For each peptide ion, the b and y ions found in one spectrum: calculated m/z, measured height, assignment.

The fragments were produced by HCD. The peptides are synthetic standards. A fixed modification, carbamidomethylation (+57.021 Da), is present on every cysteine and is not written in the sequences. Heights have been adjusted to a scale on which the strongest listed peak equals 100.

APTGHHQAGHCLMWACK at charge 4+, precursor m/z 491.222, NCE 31
147.113	22	y1
169.097	17	b2
307.143	37	y2
348.154	3	y5^2
378.181	35	y3
423.196	3	b12^3
464.225	3	b5
484.711	12	y7^2
497.734	10	b10^2
500.222	22	y12^3
545.908	16	y13^3
553.241	17	y8^2
564.260	58	y4
564.915	21	y14^3
577.749	10	b11^2
598.598	100	y15^3
617.270	16	y10^2
630.948	53	y16^3
634.291	4	b12^2
681.299	8	y11^2
695.300	67	y5
749.829	31	y12^2
792.851	11	b14^2
808.384	25	y6
818.358	3	y13^2
846.869	8	y14^2
897.393	8	y15^2
968.415	18	y7

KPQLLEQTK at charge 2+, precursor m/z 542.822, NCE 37
147.113	100	y1
226.155	76	b2
248.160	41	y2
354.214	12	b3
376.219	24	y3
467.298	12	b4
478.774	53	y8^2
505.262	35	y4
618.346	41	y5
709.424	35	b6
731.430	59	y6
837.483	18	b7
859.488	29	y7
938.531	12	b8
956.541	82	y8

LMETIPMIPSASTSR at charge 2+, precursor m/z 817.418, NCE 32
175.119	2	y1
245.132	14	b2
374.174	5	b3
475.222	10	b4
523.769	2	y10^2
588.306	1	b5
705.353	17	y7
949.477	3	y9
1046.530	100	y10
1159.614	3	y11
1260.662	3	y12

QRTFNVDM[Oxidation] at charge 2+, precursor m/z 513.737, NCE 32
166.053	80	y1
281.080	75	y2
285.167	10	b2
324.167	10	b5^2
431.214	5	b7^2
533.283	11	b4
647.326	74	b5
746.394	48	b6
861.421	100	b7

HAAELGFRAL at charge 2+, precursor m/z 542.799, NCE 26
132.102	7	y1
203.139	11	y2
209.103	80	b2
280.140	10	b3
359.240	2	y3
409.183	13	b4
441.733	8	b8^2
477.251	6	b9^2
506.309	2	y4
522.267	11	b5
563.330	19	y5
579.289	2	b6
676.414	18	y6
726.357	2	b7
805.457	22	y7
876.494	100	y8
947.531	55	y9

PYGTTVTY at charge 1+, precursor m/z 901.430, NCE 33
182.081	4	y1
261.123	78	b2
283.129	28	y2
318.145	100	b3
382.197	4	y3
419.193	79	b4
520.240	46	b5
619.309	24	b6
641.314	3	y6
720.356	12	b7
804.377	3	y7

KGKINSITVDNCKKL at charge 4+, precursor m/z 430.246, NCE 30
132.102	39	y1
186.124	20	b2
260.197	27	y2
274.665	15	y4^2
314.219	4	b3
326.508	4	y8^3
331.686	36	y5^2
371.235	6	b7^2
388.292	17	y3
389.200	17	y6^2
427.303	5	b4
431.227	17	y11^3
438.734	29	y7^2
444.231	4	b12^3
489.258	100	y8^2
530.628	42	y14^3
541.346	5	b5
545.800	20	y9^2
548.323	31	y4
589.316	23	y10^2
628.378	7	b6
662.365	21	y5
702.879	12	y12^2
741.462	6	b7
777.392	52	y6
842.509	6	b8
876.461	12	y7
977.508	18	y8

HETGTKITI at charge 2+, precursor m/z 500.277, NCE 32
132.102	13	y1
233.150	100	y2
267.109	89	b2
327.664	7	b6^2
346.234	4	y3
368.156	11	b3
384.206	41	b7^2
425.178	7	b4
434.730	40	b8^2
474.329	5	y4
526.226	34	b5
575.376	3	y5
632.398	4	y6
654.321	65	b6
733.445	20	y7
767.405	22	b7
862.488	14	y8
868.452	4	b8

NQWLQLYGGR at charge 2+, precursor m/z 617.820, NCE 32
175.119	7	y1
232.140	5	y2
243.109	96	b2
289.162	32	y3
429.188	45	b3
452.225	44	y4
542.272	7	b4
565.309	45	y5
670.331	2	b5
693.368	80	y6
783.415	1	b6
806.452	86	y7
992.531	100	y8

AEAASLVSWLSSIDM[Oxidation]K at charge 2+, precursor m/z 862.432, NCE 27
147.113	3	y1
201.087	19	b2
272.124	33	b3
294.148	14	y2
343.161	13	b4
409.175	21	y3
430.193	9	b5
498.247	3	y8^2
522.259	7	y4
543.277	22	b6
609.291	22	y5
642.346	16	b7
696.323	46	y6
726.874	2	y13^2
729.378	7	b8
762.392	1	y14^2
809.407	32	y7
915.457	5	b9
995.487	33	y8
1028.541	7	b10
1082.519	100	y9
1115.573	2	b11
1181.587	61	y10
1294.671	21	y11
1381.703	27	y12
1452.740	8	y13
1523.777	4	y14

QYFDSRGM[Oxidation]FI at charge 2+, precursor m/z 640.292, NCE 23
132.102	21	y1
279.170	47	y2
292.129	35	b2
421.197	5	y7^2
439.198	11	b3
483.227	5	y4
494.731	24	y8^2
501.211	3	b8^2
554.225	3	b4
574.745	21	b9^2
576.263	4	y9^2
639.328	8	y5
726.360	41	y6
797.358	4	b6
841.387	60	y7
988.456	100	y8
1001.415	8	b8
1148.483	3	b9
1151.519	11	y9

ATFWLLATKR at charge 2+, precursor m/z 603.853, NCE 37
173.092	13	b2
175.119	27	y1
294.695	1	y5^2
303.214	4	y2
320.160	6	b3
351.237	1	y6^2
404.262	10	y3
444.277	5	y7^2
475.299	40	y4
506.240	8	b4
517.811	5	y8^2
568.335	1	y9^2
588.383	91	y5
619.324	3	b5
701.467	100	y6
887.546	62	y7
1034.615	20	y8
1135.662	2	y9